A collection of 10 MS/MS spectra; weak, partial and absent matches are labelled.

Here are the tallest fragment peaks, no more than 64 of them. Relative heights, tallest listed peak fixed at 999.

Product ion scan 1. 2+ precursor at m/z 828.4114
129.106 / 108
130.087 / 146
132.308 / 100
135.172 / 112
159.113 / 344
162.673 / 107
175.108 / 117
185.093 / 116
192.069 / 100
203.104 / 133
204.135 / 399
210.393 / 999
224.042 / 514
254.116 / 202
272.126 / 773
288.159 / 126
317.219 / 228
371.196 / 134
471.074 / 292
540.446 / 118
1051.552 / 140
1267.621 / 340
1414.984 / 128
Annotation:
* 204.135 = y2
* 317.219 = y3
* 1051.552 = y10
* 1267.621 = y12
* 203.104 = b2
* 130.087 = y1-NH3
* 185.093 = b2-H2O
* 272.126 = b3-H2O
* 371.196 = b4-H2O
* 175.108 = a2
* 288.159 = int(TSV)
Peptide call: TTSVTDSGTM(ox)LTQLGK - 0.90
Formula: C67H118N18O28S
Bonds covered: 5 of 15
Protein match: Uncharacterized protein YceH (yceH, O34833)
Observed mass: 1654.808 Da
Order not fixed by the main ion series: S3-V4, T5-D6, S7-Q13, G15-K16

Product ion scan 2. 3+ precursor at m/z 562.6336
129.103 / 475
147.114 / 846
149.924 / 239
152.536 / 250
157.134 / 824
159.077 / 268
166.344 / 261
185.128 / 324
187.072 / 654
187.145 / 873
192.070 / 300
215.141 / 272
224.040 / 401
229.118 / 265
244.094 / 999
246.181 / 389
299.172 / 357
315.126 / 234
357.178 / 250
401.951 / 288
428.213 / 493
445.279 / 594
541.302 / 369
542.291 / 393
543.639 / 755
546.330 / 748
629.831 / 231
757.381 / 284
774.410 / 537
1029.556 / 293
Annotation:
* 147.114 = y1
* 246.181 = y2
* 629.831 = y10++
* 187.072 = b2
* 357.178 = b4
* 428.213 = b5
* 129.103 = y1-H2O
* 159.077 = a2
Peptide call: DAVAAFEKEHDVKVK - 0.90
Formula: C75H120N20O24
Bonds covered: 5 of 14
Protein match: Galactooligosaccharide-binding protein (ganS, O07009)
Observed mass: 1684.879 Da
Order not fixed by the main ion series: D1-A2, V3-A4, F6-K13
Probable second peptide in the scan: LANEILDAANNTGAAVK, charge 3, m/z 562.30; its peaks: b2 185.128, b3 299.172, y5 445.279, b5 541.302, y6 546.330, y8 774.410

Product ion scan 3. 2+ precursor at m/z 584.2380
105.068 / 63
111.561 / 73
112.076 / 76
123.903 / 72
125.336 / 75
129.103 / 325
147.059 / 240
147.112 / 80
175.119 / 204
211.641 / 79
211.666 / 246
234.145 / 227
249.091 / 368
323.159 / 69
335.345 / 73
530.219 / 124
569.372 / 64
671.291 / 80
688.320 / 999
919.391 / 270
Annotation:
* 175.119 = y1
* 688.320 = y6
* 919.391 = y8
* 249.091 = b2
* 671.291 = y6-NH3
Peptide call: M[+15.9949]TGC[+71.0371]PNGC[+71.0371]AR - 0.90
Protein match: Sulfite reductase [NADPH] hemoprotein beta-component (cysI, O32213)
Observed mass: 1166.461 Da

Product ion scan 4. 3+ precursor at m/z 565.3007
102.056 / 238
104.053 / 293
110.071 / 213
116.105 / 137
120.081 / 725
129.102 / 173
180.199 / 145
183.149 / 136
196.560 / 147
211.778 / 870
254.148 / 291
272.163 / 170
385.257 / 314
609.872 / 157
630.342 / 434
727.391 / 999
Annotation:
* 385.257 = y3
* 630.342 = y6
* 727.391 = y7
* 104.053 = immonium M
Peptide call: QAINIPAAGMPGGMPIR - 0.60
Observed mass: 1692.880 Da

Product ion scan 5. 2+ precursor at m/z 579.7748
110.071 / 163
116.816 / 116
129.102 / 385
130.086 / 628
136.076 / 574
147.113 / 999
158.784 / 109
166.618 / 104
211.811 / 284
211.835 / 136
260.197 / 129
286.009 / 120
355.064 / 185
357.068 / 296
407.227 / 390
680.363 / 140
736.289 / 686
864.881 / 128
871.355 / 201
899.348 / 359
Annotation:
* 147.113 = y1
* 260.197 = y2
* 680.363 = y5
* 736.289 = b6
* 899.348 = b7
* 129.102 = y1-H2O
* 130.086 = y1-NH3
* 871.355 = a7
* 110.071 = immonium H
* 136.076 = immonium Y
Peptide call: (pyro)-QTEHEQYIK - 0.99
Formula: C51H75N13O18
Bonds covered: 4 of 8
Protein match: Mannitol-1-phosphate 5-dehydrogenase (mtlD, P42957)
Observed mass: 1157.535 Da
Order not fixed by the main ion series: Q1-H4, E5-Q6

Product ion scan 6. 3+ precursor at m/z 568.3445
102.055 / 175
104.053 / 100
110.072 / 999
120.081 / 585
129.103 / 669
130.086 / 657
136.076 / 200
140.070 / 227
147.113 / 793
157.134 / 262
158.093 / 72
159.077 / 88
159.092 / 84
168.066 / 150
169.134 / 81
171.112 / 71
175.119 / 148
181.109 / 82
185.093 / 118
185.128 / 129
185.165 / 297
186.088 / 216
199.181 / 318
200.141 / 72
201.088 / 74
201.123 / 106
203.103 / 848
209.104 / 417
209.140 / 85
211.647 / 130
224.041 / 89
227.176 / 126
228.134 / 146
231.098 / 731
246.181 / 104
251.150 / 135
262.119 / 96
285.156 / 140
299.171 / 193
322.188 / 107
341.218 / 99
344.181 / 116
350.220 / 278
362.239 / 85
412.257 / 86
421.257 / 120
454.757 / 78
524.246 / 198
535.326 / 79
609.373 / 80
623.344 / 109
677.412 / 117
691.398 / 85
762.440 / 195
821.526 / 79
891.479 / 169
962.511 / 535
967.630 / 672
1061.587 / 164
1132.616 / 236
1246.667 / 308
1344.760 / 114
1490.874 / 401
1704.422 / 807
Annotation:
* 147.113 = y1
* 246.181 = y2
* 967.630 = y8
* 677.412 = y12++
* 1490.874 = y13
* 535.326 = y14+++
* 350.220 = b3
* 421.257 = b4
* 1344.760 = b12
* 129.103 = y1-H2O
* 130.086 = y1-NH3
* 185.165 = a2
* 322.188 = int(LHA)
* 609.373 = int(PLRLE)
* 102.055 = immonium E
* 110.072 = immonium H
Peptide call: VLHALSDPLRLELVK - 0.99
Formula: C78H135N21O21
Bonds covered: 8 of 14
Protein match: Uncharacterized HTH-type transcriptional regulator YczG (yczG, O31480)
Observed mass: 1702.012 Da
Order not fixed by the main ion series: L5-D7, P8-E12

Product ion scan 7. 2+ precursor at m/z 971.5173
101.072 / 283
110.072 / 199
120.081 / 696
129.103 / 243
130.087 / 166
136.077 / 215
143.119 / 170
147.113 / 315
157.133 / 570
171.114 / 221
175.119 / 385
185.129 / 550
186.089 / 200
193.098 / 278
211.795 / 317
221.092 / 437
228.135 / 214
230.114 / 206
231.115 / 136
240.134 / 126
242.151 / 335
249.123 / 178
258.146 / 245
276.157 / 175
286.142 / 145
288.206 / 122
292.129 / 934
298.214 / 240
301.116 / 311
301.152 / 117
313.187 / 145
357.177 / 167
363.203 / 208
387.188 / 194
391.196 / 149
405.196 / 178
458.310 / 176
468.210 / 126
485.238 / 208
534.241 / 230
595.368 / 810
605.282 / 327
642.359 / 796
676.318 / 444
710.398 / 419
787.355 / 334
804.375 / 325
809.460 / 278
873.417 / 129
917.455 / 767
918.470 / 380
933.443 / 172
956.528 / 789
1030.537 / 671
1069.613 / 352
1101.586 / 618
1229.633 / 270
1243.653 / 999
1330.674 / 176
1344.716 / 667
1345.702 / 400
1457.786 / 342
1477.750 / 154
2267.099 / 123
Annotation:
* 175.119 = y1
* 288.206 = y2
* 458.310 = y4
* 595.368 = y5
* 710.398 = y6
* 809.460 = y7
* 956.528 = y8
* 1069.613 = y9
* 1243.653 = y10
* 1344.716 = y11
* 1457.786 = y12
* 185.129 = b2
* 242.151 = b3
* 357.177 = b4
* 485.238 = b5
* 873.417 = b8
* 468.210 = b5-NH3
* 157.133 = a2
* 286.142 = int(IGD)
* 301.116 = int(GDQ)
* 101.072 = immonium Q
* 110.072 = immonium H
* 120.081 = immonium F
Peptide call: AIGDQLTC[+71.0371]IFVDHGLLR - 0.90
Protein match: GMP synthase [glutamine-hydrolyzing] (guaA, P29727)
Observed mass: 1941.020 Da

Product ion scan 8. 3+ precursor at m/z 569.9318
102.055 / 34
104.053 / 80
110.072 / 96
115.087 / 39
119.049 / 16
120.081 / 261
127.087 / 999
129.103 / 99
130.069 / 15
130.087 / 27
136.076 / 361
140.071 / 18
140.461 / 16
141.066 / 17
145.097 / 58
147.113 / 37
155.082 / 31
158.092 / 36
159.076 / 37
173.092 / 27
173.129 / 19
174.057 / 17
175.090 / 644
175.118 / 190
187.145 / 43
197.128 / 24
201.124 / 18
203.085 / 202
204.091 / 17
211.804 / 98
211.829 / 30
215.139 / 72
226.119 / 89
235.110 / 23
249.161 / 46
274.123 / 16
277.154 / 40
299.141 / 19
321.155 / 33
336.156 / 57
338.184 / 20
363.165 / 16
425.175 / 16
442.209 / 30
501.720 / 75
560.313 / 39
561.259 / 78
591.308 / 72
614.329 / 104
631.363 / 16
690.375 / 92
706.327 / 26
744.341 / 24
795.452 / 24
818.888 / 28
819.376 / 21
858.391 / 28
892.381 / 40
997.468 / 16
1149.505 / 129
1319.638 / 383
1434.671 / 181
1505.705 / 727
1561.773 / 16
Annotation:
* 175.118 = y1
* 338.184 = y2
* 614.329 = y4
* 858.391 = y6
* 1319.638 = y10
* 1434.671 = y11
* 1505.705 = y12
* 818.888 = y13++
* 203.085 = b2
* 274.123 = b3
* 158.092 = y1-NH3
* 321.155 = y2-NH3
* 997.468 = y7-NH3
* 744.341 = y12-H2O++
* 175.090 = a2
* 141.066 = int(GT-H2O)
* 159.076 = int(GT)
* 249.161 = int(LY-CO)
* 277.154 = int(LY)
* 102.055 = immonium E
* 104.053 = immonium M
* 120.081 = immonium F
* 136.076 = immonium Y
* 204.091 = b2 13C
Peptide call: AMADGTFREDLYYR - 0.99
Formula: C75H110N20O24S
Bonds covered: 8 of 13
Protein match: Putative sigma L-dependent transcriptional regulator YqiR (yqiR, P54529)
Observed mass: 1706.774 Da
Order not fixed by the main ion series: G5-R8, E9-D10, L11-Y12

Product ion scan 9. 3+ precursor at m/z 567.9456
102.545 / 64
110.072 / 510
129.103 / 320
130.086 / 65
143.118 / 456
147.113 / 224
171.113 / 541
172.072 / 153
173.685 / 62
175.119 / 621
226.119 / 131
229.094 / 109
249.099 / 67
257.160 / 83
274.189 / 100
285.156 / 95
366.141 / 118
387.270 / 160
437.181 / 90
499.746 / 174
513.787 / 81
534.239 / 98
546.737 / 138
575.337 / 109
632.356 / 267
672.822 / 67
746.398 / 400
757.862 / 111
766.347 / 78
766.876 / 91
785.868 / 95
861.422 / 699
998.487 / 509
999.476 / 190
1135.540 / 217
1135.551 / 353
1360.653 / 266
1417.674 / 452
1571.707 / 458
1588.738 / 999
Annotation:
* 175.119 = y1
* 274.189 = y2
* 387.270 = y3
* 575.337 = y5
* 632.356 = y6
* 746.398 = y7
* 861.422 = y8
* 998.487 = y9
* 499.746 = y9++
* 1135.540 = y10
* 1360.653 = y12
* 1417.674 = y13
* 1588.738 = y15
* 171.113 = b2
* 285.156 = b3
* 1571.707 = y15-NH3
* 785.868 = y15-H2O++
* 143.118 = a2
* 257.160 = a3
* 172.072 = int(GN)
* 226.119 = int(PQ)
* 229.094 = int(GNG)
* 110.072 = immonium H
Peptide call: IGNGPQHHDNGGMIVR - 0.99
Formula: C70H112N26O22S
Bonds covered: 13 of 15
Protein match: Probable oxidoreductase YoaE (yoaE, C0SP82)
Observed mass: 1700.815 Da
Order not fixed by the main ion series: P5-Q6, G12-M13

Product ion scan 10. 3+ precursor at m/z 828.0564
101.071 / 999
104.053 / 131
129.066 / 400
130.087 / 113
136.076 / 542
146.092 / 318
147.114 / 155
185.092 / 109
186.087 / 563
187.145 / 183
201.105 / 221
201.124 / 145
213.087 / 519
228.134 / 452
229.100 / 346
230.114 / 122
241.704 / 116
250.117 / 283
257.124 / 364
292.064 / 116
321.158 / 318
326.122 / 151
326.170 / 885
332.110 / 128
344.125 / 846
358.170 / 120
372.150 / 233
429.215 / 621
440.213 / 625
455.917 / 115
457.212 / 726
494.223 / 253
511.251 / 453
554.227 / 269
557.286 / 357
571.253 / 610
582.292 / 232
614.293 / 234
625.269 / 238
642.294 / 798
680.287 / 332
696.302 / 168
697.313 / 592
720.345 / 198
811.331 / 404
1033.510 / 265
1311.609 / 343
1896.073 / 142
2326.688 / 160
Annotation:
* 147.114 = y1
* 321.158 = y2
* 557.286 = y4
* 720.345 = y5
* 1033.510 = y8
* 129.066 = b2
* 257.124 = b3
* 358.170 = b4
* 130.087 = y1-NH3
* 101.071 = a2
* 332.110 = int(TDD)
* 136.076 = immonium Y
Peptide call: AGQTDDLEQTINYAELYHVC[+71.0371]K - 0.90
Protein match: Dihydroneopterin aldolase (folB, P28823)
Observed mass: 2481.147 Da

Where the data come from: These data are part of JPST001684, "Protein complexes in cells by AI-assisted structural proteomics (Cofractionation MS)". Sample organism: Bacillus subtilis subsp. subtilis str. 168. B. subtilis 168 cells crosslinked in cell with DSSO or untreated, lysed, native size-exclusion co-fractionation, trypsin digestion, C18 cleanup; label-free LC-MS/MS on Q Exactive HF with Ultimate 3000, 90 min gradient; MaxQuant peak lists. Proteolysis: trypsin.